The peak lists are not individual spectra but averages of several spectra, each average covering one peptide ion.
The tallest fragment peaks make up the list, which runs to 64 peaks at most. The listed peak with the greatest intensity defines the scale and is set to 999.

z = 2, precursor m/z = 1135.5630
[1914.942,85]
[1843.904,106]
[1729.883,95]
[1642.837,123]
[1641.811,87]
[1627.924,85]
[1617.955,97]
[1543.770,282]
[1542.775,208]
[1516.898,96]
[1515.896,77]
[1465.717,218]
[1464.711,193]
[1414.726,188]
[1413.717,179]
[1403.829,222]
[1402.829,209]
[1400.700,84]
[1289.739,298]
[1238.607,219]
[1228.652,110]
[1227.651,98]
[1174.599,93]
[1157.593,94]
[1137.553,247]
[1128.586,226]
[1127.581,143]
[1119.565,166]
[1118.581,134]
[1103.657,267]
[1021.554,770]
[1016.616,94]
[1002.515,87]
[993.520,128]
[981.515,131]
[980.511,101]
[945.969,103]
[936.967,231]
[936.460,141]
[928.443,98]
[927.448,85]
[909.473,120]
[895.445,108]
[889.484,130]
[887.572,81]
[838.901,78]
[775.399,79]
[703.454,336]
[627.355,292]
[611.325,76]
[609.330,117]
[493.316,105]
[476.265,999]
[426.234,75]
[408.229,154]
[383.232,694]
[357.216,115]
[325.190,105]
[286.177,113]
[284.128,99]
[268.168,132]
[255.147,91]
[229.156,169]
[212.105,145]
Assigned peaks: 1543.770: y14 isotope, 1128.586: y10, 1542.775: y14, 1414.726: y13 isotope, 1413.717: y13, 229.156: y2-NH3, 268.168: b3-H2O, 981.515: y9, 1642.837: y15 isotope, 609.330: y5, 357.216: b4, 286.177: b3, 1228.652: y11 isotope, 1227.651: y11, 1641.811: y15, 611.325: b7-H2O
Peptide call: ATLAANSVEGEVFASN[Deamidated]VFSEVK
Assignment confidence: 90%
PTMs: deamidation on N16; Theoretical neutral mass: 2269.1114 Da; Share of listed intensity explained: 21%

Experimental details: Origin (species): Escherichia coli. The fragmentation method was HCD.